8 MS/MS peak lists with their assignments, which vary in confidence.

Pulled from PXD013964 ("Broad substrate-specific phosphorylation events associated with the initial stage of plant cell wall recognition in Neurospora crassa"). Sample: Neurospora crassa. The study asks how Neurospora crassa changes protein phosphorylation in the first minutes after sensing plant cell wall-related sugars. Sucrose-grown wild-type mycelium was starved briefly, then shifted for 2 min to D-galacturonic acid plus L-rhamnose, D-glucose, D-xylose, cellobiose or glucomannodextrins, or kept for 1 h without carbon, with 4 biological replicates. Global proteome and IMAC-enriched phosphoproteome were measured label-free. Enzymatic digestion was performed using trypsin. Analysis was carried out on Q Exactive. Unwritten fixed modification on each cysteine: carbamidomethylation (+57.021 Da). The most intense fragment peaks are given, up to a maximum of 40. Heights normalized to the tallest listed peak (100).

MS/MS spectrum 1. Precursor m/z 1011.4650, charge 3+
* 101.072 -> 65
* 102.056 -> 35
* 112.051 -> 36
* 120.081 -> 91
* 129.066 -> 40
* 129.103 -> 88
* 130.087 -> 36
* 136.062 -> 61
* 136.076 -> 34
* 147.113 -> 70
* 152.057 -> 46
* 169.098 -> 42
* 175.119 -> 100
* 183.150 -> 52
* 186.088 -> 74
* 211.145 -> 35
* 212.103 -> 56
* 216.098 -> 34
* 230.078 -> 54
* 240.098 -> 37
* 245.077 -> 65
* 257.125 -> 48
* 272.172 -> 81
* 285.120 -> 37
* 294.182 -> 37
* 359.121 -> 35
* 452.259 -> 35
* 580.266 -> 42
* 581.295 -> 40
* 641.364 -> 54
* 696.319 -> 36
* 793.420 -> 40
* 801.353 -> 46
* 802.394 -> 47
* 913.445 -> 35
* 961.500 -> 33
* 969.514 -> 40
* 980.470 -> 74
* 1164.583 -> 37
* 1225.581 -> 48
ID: MPTTAAGGNPFGGAAAGQS(+79.97)AAALGQVDESAFK picked at isotope +2 85%
Molecular formula: C126H197N36O47PS; Bond coverage: 8 of 31; Taxon: Neurospora crassa
What each peak is:
* 101.072 -> 65 imm. Q
* 102.056 -> 35 imm. E
* 112.051 -> 36 ?
* 120.081 -> 91 imm. F
* 129.066 -> 40 ?
* 129.103 -> 88 y_1-H2O
* 130.087 -> 36 y_1-NH3
* 136.062 -> 61 ?
* 136.076 -> 34 ?
* 147.113 -> 70 y_1
* 152.057 -> 46 ?
* 169.098 -> 42 ?
* 175.119 -> 100 ?
* 183.150 -> 52 ?
* 186.088 -> 74 internal AGG
* 211.145 -> 35 ?
* 212.103 -> 56 ?
* 216.098 -> 34 ?
* 230.078 -> 54 ?
* 240.098 -> 37 ?
* 245.077 -> 65 ?
* 257.125 -> 48 internal AGQ
* 272.172 -> 81 ?
* 285.120 -> 37 ?
* 294.182 -> 37 y_2
* 359.121 -> 35 ?
* 452.259 -> 35 y_4
* 580.266 -> 42 ?
* 581.295 -> 40 y_5
* 641.364 -> 54 ?
* 696.319 -> 36 y_6
* 793.420 -> 40 ?
* 801.353 -> 46 b_9
* 802.394 -> 47 ?
* 913.445 -> 35 ?
* 961.500 -> 33 ?
* 969.514 -> 40 ?
* 980.470 -> 74 y_9
* 1164.583 -> 37 y_11
* 1225.581 -> 48 ?

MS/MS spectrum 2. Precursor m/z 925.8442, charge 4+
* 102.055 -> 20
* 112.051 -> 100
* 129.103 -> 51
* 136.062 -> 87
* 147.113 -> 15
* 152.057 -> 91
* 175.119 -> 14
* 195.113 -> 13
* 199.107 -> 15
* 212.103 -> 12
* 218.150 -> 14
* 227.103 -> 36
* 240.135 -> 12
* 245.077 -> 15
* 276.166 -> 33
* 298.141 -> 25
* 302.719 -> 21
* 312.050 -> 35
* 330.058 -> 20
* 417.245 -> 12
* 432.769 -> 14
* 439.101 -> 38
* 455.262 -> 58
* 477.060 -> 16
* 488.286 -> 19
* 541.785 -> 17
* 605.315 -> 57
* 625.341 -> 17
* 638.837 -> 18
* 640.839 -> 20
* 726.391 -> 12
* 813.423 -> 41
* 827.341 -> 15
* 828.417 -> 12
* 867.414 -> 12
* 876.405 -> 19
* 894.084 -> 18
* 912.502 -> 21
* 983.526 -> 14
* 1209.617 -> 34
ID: KEQQGQS(+79.97)DEDS(+79.97)EEEDS(+79.97)DDEAPEAVSTHAAQAK 65%
What each peak is:
* 102.055 -> 20 imm. E
* 112.051 -> 100 ?
* 129.103 -> 51 y_1-H2O
* 136.062 -> 87 ?
* 147.113 -> 15 y_1
* 152.057 -> 91 ?
* 175.119 -> 14 ?
* 195.113 -> 13 ?
* 199.107 -> 15 ?
* 212.103 -> 12 ?
* 218.150 -> 14 y_2
* 227.103 -> 36 ?
* 240.135 -> 12 b_2-H2O
* 245.077 -> 15 ?
* 276.166 -> 33 ?
* 298.141 -> 25 internal EAP
* 302.719 -> 21 ?
* 312.050 -> 35 ?
* 330.058 -> 20 ?
* 417.245 -> 12 y_4
* 432.769 -> 14 ?
* 439.101 -> 38 ?
* 455.262 -> 58 ?
* 477.060 -> 16 ?
* 488.286 -> 19 y_5
* 541.785 -> 17 ?
* 605.315 -> 57 y_12++
* 625.341 -> 17 y_6
* 638.837 -> 18 ?
* 640.839 -> 20 y_13++
* 726.391 -> 12 y_7
* 813.423 -> 41 y_8
* 827.341 -> 15 ?
* 828.417 -> 12 ?
* 867.414 -> 12 ?
* 876.405 -> 19 ?
* 894.084 -> 18 ?
* 912.502 -> 21 y_9
* 983.526 -> 14 y_10
* 1209.617 -> 34 y_12

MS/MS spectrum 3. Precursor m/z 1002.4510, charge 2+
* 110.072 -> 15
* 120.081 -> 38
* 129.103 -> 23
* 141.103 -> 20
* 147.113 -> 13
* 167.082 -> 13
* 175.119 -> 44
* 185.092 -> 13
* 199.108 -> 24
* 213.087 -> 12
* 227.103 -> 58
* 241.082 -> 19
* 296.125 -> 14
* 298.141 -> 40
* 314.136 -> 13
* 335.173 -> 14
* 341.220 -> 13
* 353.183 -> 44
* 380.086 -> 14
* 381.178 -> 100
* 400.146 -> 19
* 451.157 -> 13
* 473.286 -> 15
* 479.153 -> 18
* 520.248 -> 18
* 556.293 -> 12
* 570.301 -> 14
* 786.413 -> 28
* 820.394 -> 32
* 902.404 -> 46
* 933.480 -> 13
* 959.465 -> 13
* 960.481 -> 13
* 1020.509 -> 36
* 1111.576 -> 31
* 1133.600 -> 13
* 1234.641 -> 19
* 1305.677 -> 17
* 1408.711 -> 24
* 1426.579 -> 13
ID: S(+79.97)DSGASLATLSLGSGVGSGSGR picked at isotope +1 60% or SDSGAS(+79.97)LATLSLGSGVGSGSGR picked at isotope +1 15% or SDS(+79.97)GASLATLSLGSGVGSGSGR picked at isotope +1 10%
Taxon: Neurospora crassa
What each peak is for the leading candidate:
* 110.072 -> 15 ?
* 120.081 -> 38 ?
* 129.103 -> 23 ?
* 141.103 -> 20 ?
* 147.113 -> 13 ?
* 167.082 -> 13 ?
* 175.119 -> 44 y_1
* 185.092 -> 13 ?
* 199.108 -> 24 ?
* 213.087 -> 12 ?
* 227.103 -> 58 ?
* 241.082 -> 19 ?
* 296.125 -> 14 ?
* 298.141 -> 40 ?
* 314.136 -> 13 ?
* 335.173 -> 14 ?
* 341.220 -> 13 ?
* 353.183 -> 44 ?
* 380.086 -> 14 ?
* 381.178 -> 100 ?
* 400.146 -> 19 b_5-H3PO4
* 451.157 -> 13 ?
* 473.286 -> 15 ?
* 479.153 -> 18 ?
* 520.248 -> 18 y_6
* 556.293 -> 12 ?
* 570.301 -> 14 ?
* 786.413 -> 28 ?
* 820.394 -> 32 y_10
* 902.404 -> 46 ?
* 933.480 -> 13 y_11
* 959.465 -> 13 ?
* 960.481 -> 13 ?
* 1020.509 -> 36 y_12
* 1111.576 -> 31 ?
* 1133.600 -> 13 y_13
* 1234.641 -> 19 y_14
* 1305.677 -> 17 y_15
* 1408.711 -> 24 ?
* 1426.579 -> 13 ?

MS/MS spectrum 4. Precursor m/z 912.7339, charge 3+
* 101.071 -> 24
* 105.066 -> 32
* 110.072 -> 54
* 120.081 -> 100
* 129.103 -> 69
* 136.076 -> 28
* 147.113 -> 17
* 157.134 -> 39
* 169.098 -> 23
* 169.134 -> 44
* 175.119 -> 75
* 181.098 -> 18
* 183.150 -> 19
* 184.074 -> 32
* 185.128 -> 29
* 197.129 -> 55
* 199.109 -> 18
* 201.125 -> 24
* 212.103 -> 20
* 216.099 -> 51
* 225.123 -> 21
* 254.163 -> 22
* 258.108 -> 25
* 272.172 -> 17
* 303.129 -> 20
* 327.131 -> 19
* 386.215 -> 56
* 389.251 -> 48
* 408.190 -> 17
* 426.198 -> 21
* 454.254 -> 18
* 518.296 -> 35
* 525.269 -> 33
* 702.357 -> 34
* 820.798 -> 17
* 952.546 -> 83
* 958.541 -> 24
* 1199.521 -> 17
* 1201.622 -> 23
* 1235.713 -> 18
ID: unidentified

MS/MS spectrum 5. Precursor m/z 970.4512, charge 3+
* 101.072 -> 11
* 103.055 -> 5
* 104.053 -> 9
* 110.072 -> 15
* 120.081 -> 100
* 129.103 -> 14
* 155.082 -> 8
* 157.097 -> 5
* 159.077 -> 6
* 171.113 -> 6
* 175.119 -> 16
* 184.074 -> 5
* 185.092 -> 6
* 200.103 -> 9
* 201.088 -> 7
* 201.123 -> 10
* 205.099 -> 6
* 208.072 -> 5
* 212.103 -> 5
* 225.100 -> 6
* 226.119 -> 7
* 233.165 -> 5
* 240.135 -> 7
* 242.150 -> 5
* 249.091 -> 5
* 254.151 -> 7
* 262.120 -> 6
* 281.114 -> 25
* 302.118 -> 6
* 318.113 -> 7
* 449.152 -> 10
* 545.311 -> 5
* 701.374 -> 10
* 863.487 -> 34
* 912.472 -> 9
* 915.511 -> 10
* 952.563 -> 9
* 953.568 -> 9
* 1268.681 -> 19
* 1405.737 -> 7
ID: TM(+15.99)SMVQPS(+79.97)SASWIHPQQPAGFAPSIR picked at isotope +2 15% or TM(+15.99)SMVQPSSAS(+79.97)WIHPQQPAGFAPSIR picked at isotope +2 15% or TM(+15.99)SMVQPSS(+79.97)ASWIHPQQPAGFAPSIR picked at isotope +2 15% or TM(+15.99)S(+79.97)MVQPSSASWIHPQQPAGFAPSIR picked at isotope +2 10%
What each peak is for the leading candidate:
* 101.072 -> 11 imm. Q
* 103.055 -> 5 ?
* 104.053 -> 9 imm. M
* 110.072 -> 15 imm. H
* 120.081 -> 100 imm. F
* 129.103 -> 14 ?
* 155.082 -> 8 ?
* 157.097 -> 5 ?
* 159.077 -> 6 internal SA
* 171.113 -> 6 ?
* 175.119 -> 16 y_1
* 184.074 -> 5 ?
* 185.092 -> 6 b_2-CH4SO
* 200.103 -> 9 ?
* 201.088 -> 7 ?
* 201.123 -> 10 internal SI
* 205.099 -> 6 internal GF
* 208.072 -> 5 ?
* 212.103 -> 5 ?
* 225.100 -> 6 ?
* 226.119 -> 7 internal QP
* 233.165 -> 5 ?
* 240.135 -> 7 ?
* 242.150 -> 5 ?
* 249.091 -> 5 b_2
* 254.151 -> 7 ?
* 262.120 -> 6 ?
* 281.114 -> 25 ?
* 302.118 -> 6 ?
* 318.113 -> 7 b_3-H2O
* 449.152 -> 10 b_4-H2O
* 545.311 -> 5 ?
* 701.374 -> 10 ?
* 863.487 -> 34 ?
* 912.472 -> 9 ?
* 915.511 -> 10 y_9
* 952.563 -> 9 ?
* 953.568 -> 9 ?
* 1268.681 -> 19 y_12
* 1405.737 -> 7 y_13

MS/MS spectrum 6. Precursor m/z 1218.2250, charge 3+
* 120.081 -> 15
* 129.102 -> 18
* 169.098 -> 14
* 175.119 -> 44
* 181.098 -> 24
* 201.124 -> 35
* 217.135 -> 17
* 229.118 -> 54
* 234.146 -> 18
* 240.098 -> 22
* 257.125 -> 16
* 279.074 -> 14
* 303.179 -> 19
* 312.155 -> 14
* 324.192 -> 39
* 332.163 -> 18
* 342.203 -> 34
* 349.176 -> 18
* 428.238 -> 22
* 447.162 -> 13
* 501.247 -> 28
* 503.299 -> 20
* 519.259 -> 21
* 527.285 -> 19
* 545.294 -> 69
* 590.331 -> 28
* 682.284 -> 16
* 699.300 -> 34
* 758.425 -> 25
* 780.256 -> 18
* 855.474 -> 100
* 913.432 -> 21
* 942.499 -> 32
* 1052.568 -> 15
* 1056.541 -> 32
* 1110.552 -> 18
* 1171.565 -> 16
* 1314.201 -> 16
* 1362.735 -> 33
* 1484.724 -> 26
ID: QRTDT(+79.97)DPFGPDDSLTGSAILGGAQDNSPPASSLQR picked at isotope +1 40% or QRT(+79.97)DTDPFGPDDSLTGSAILGGAQDNSPPASSLQR picked at isotope +1 15% or QRTDTDPFGPDDS(+79.97)LTGSAILGGAQDNSPPASSLQR picked at isotope +1 15% or QRTDTDPFGPDDSLTGS(+79.97)AILGGAQDNSPPASSLQR picked at isotope +1 10%
What each peak is for the leading candidate:
* 120.081 -> 15 imm. F
* 129.102 -> 18 ?
* 169.098 -> 14 internal PA
* 175.119 -> 44 y_1
* 181.098 -> 24 ?
* 201.124 -> 35 internal SL
* 217.135 -> 17 ?
* 229.118 -> 54 ?
* 234.146 -> 18 ?
* 240.098 -> 22 ?
* 257.125 -> 16 internal GAQ
* 279.074 -> 14 ?
* 303.179 -> 19 y_2
* 312.155 -> 14 ?
* 324.192 -> 39 ?
* 332.163 -> 18 ?
* 342.203 -> 34 ?
* 349.176 -> 18 ?
* 428.238 -> 22 y_8++
* 447.162 -> 13 ?
* 501.247 -> 28 b_4
* 503.299 -> 20 y_4
* 519.259 -> 21 ?
* 527.285 -> 19 ?
* 545.294 -> 69 ?
* 590.331 -> 28 y_5
* 682.284 -> 16 ?
* 699.300 -> 34 b_6-H3PO4
* 758.425 -> 25 y_7
* 780.256 -> 18 b_6-NH3
* 855.474 -> 100 y_8
* 913.432 -> 21 ?
* 942.499 -> 32 y_9
* 1052.568 -> 15 ?
* 1056.541 -> 32 y_10
* 1110.552 -> 18 ?
* 1171.565 -> 16 y_11
* 1314.201 -> 16 ?
* 1362.735 -> 33 ?
* 1484.724 -> 26 y_15

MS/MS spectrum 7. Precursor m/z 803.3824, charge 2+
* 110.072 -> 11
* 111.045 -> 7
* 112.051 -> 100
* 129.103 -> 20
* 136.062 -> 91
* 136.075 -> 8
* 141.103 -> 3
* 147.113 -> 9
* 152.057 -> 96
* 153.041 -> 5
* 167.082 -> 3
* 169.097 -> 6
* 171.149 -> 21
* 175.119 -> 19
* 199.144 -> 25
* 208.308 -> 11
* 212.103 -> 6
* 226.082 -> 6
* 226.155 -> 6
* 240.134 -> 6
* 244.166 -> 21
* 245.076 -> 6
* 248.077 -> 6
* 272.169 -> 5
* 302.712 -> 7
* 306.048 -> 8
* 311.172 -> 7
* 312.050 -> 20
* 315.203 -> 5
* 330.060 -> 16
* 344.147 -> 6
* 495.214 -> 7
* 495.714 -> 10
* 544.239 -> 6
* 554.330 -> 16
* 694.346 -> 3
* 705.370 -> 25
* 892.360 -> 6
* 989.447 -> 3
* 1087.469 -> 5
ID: VVVEDEAS(+79.97)AAPAAAPK picked at isotope +1 90%
Molecular formula: C66H110N17O27P; Bond coverage: 5 of 15; Taxon: Neurospora crassa
What each peak is:
* 110.072 -> 11 ?
* 111.045 -> 7 ?
* 112.051 -> 100 ?
* 129.103 -> 20 y_1-H2O
* 136.062 -> 91 ?
* 136.075 -> 8 ?
* 141.103 -> 3 ?
* 147.113 -> 9 y_1
* 152.057 -> 96 ?
* 153.041 -> 5 ?
* 167.082 -> 3 ?
* 169.097 -> 6 ?
* 171.149 -> 21 a_2
* 175.119 -> 19 ?
* 199.144 -> 25 b_2
* 208.308 -> 11 ?
* 212.103 -> 6 ?
* 226.082 -> 6 ?
* 226.155 -> 6 y_2-H2O
* 240.134 -> 6 ?
* 244.166 -> 21 y_2
* 245.076 -> 6 ?
* 248.077 -> 6 ?
* 272.169 -> 5 ?
* 302.712 -> 7 ?
* 306.048 -> 8 ?
* 311.172 -> 7 ?
* 312.050 -> 20 ?
* 315.203 -> 5 y_3
* 330.060 -> 16 ?
* 344.147 -> 6 ?
* 495.214 -> 7 ?
* 495.714 -> 10 ?
* 544.239 -> 6 ?
* 554.330 -> 16 y_6
* 694.346 -> 3 ?
* 705.370 -> 25 ?
* 892.360 -> 6 ?
* 989.447 -> 3 ?
* 1087.469 -> 5 ?

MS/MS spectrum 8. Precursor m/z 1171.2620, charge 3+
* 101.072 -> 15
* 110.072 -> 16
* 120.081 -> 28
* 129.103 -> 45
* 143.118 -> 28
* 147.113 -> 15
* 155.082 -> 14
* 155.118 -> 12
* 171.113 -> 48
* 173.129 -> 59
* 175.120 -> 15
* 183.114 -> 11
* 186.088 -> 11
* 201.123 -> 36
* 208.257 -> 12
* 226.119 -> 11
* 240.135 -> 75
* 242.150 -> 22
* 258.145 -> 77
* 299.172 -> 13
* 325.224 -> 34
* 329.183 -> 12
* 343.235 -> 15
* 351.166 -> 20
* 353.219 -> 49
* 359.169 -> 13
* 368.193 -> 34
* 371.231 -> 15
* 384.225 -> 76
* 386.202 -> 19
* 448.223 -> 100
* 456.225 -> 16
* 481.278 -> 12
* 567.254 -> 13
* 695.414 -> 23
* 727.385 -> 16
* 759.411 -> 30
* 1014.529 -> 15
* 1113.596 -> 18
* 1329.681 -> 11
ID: GLSIQPPFNSLASSLVSEPSS(+79.97)PSFIKPTIPGM(+15.99)K picked at isotope +2 25% or GLSIQPPFNSLASSLVSEPSSPS(+79.97)FIKPTIPGM(+15.99)K picked at isotope +2 10% or GLSIQPPFNSLASSLVSEPS(+79.97)SPSFIKPTIPGM(+15.99)K picked at isotope +2 10% or GLSIQPPFNSLASSLVS(+79.97)EPSSPSFIKPTIPGM(+15.99)K picked at isotope +2 5%
What each peak is for the leading candidate:
* 101.072 -> 15 imm. Q
* 110.072 -> 16 ?
* 120.081 -> 28 imm. F
* 129.103 -> 45 y_1-H2O
* 143.118 -> 28 a_2
* 147.113 -> 15 y_1
* 155.082 -> 14 internal PG
* 155.118 -> 12 ?
* 171.113 -> 48 b_2
* 173.129 -> 59 internal LS-CO
* 175.120 -> 15 ?
* 183.114 -> 11 internal LS-H2O
* 186.088 -> 11 ?
* 201.123 -> 36 internal LS
* 208.257 -> 12 ?
* 226.119 -> 11 internal QP
* 240.135 -> 75 b_3-H2O
* 242.150 -> 22 internal IQ
* 258.145 -> 77 b_3
* 299.172 -> 13 ?
* 325.224 -> 34 ?
* 329.183 -> 12 internal SIQ
* 343.235 -> 15 a_4
* 351.166 -> 20 y_3
* 353.219 -> 49 b_4-H2O
* 359.169 -> 13 internal PFN
* 368.193 -> 34 ?
* 371.231 -> 15 b_4
* 384.225 -> 76 y_4-CH4SO
* 386.202 -> 19 internal NSLA
* 448.223 -> 100 y_4
* 456.225 -> 16 internal PPFN
* 481.278 -> 12 b_5-H2O
* 567.254 -> 13 ?
* 695.414 -> 23 y_7-CH4SO
* 727.385 -> 16 ?
* 759.411 -> 30 y_7
* 1014.529 -> 15 ?
* 1113.596 -> 18 ?
* 1329.681 -> 11 ?